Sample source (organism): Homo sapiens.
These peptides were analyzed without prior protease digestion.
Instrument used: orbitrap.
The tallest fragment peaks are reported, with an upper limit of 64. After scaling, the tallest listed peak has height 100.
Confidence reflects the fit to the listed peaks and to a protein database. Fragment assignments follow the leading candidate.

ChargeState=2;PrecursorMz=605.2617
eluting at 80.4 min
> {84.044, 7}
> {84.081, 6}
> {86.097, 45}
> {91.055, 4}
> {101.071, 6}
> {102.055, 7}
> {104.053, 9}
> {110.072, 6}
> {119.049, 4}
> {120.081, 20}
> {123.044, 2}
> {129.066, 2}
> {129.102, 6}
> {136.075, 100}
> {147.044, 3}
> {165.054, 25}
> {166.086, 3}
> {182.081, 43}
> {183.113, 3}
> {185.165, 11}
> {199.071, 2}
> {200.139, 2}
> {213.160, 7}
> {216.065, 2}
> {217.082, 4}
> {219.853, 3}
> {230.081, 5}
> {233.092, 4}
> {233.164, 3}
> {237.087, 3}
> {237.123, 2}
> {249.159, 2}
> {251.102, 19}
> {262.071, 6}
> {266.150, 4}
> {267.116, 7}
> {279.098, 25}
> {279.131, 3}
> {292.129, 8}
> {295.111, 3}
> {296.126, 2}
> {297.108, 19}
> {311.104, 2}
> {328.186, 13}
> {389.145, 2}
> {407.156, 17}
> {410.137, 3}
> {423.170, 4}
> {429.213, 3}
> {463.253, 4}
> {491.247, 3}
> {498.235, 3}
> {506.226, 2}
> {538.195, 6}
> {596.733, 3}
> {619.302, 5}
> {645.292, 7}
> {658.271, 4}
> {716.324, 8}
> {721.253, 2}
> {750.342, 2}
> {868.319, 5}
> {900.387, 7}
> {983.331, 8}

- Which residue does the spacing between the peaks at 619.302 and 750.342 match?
  The step is 131.040; methionine (M) has residue mass 131.040 and matches it.

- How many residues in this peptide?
  Number of residues: 9.

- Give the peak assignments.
  136.075 is immonium Y, 86.097 is immonium L/I, 182.081 is y1, 279.098 is y2-H2O, 297.108 is y2, 407.156 is int DYQ, 328.186 is b3, 185.165 is a2, 104.053 is immonium M, 292.129 is int YQ, 213.160 is b2, 267.116 is int MY-CO, 84.044 is immonium Q-NH3, 101.071 is immonium Q, 538.195 is int DYQM, 619.302 is b5, 463.253 is a4, 423.170 is int YQM, 491.247 is b4, 410.137 is int MYD, 295.111 is int MY, 506.226 is int VDYQ, 750.342 is b6

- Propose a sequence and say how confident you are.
  1) LVDYQMYDY (99%)

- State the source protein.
  Casein kinase II subunit alpha (CSNK2A1, P68400), residues 203 to 211 (not unique: other genes encoding it, 2).